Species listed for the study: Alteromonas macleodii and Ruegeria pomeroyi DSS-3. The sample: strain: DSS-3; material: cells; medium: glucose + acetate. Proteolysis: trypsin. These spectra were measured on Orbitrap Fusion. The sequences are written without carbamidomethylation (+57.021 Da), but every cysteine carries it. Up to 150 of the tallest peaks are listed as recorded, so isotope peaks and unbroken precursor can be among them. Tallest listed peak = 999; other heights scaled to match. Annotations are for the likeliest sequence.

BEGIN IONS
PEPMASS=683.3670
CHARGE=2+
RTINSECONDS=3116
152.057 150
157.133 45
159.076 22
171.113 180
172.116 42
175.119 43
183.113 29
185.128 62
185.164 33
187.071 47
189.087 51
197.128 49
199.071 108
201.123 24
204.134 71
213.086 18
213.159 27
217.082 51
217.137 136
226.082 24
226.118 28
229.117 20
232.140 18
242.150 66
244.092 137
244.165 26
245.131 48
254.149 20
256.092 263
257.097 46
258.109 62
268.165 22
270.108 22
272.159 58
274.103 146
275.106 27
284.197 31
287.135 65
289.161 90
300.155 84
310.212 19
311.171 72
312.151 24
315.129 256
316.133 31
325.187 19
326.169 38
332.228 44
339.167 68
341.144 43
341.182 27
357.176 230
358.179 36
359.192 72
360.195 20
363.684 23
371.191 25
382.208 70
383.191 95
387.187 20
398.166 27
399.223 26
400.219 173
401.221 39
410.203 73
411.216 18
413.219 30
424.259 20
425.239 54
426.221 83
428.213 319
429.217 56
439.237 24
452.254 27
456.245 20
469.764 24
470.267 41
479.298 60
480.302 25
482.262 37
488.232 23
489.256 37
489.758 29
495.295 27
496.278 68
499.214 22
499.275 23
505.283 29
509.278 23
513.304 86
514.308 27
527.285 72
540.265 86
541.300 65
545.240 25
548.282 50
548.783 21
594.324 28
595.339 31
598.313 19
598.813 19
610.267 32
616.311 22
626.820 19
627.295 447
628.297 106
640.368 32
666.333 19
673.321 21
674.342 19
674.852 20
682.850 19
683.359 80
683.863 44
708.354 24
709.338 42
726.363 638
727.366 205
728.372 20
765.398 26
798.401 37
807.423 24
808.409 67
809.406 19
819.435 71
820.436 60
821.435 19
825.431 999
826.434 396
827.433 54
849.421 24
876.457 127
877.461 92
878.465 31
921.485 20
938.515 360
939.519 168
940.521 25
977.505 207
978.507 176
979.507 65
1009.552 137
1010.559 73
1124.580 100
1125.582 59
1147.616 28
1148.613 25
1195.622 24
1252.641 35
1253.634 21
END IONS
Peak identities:
- 157.133: internal AI-CO
- 159.076: internal AD-CO
- 171.113: b2
- 172.116: b2 iso1
- 175.119: y1
- 185.128: internal AI
- 185.164: internal IV-CO
- 187.071: internal AD
- 213.159: internal IV
- 232.140: y2
- 242.150: b3
- 244.092: internal GAD
- 258.109: internal ADA
- 284.197: internal AIV
- 289.161: y3
- 300.155: internal DAI
- 315.129: internal GADA
- 316.133: internal GADA iso1
- 339.167: b4-H2O
- 357.176: b4
- 358.179: b4 iso1
- 363.684: y7++
- 371.191: internal ADAI
- 399.223: internal DAIV
- 400.219: a5
- 401.221: a5 iso1
- 410.203: b5-H2O
- 413.219: y8++
- 426.221: y4
- 428.213: b5
- 429.217: b5 iso1
- 469.764: y9++
- 496.278: y10-H2O++
- 505.283: y10++
- 513.304: a6
- 514.308: a6 iso1
- 540.265: y5
- 541.300: b6
- 598.313: y12++
- 598.813: y12++ iso1
- 610.267: y6-NH3
- 626.820: y13++
- 627.295: y6
- 628.297: y6 iso1
- 640.368: b7
- 674.852: precursor-NH3++
- 708.354: y7-H2O
- 709.338: y7-NH3
- 726.363: y7
- 727.366: y7 iso1
- 728.372: y7 iso2
- 807.423: y8-H2O
- 808.409: y8-NH3
- 809.406: y8-NH3 iso1
- 825.431: y8
- 826.434: y8 iso1
- 827.433: y8 iso2
- 921.485: y9-NH3
- 938.515: y9
- 939.519: y9 iso1
- 940.521: y9 iso2
- 1009.552: y10
- 1010.559: y10 iso1
- 1124.580: y11
- 1125.582: y11 iso1
- 1195.622: y12
- 1252.641: y13
- 1253.634: y13 iso1
ID: LGADAIVVSNHGGR 99%
PTMs: none; Molecular formula: C57H96N20O19; Mass error: +2.5 ppm; Share of listed intensity explained: 64%; Cleavages seen: 13 of 13; Protein: L-lactate dehydrogenase, putative (SPO0813, Q5LV89); Protein's organism: Ruegeria pomeroyi; Stretches of unproven order: none
Likely interfering peptide: DTGITGPQDFKGK (2+), giving y2 204.134, b2 217.082, b3 274.103, y3 332.228, b4 387.187, y4 479.298, b5 488.232, y5 594.324, y7 819.435, y8 876.457, y9 977.505, y11 1147.616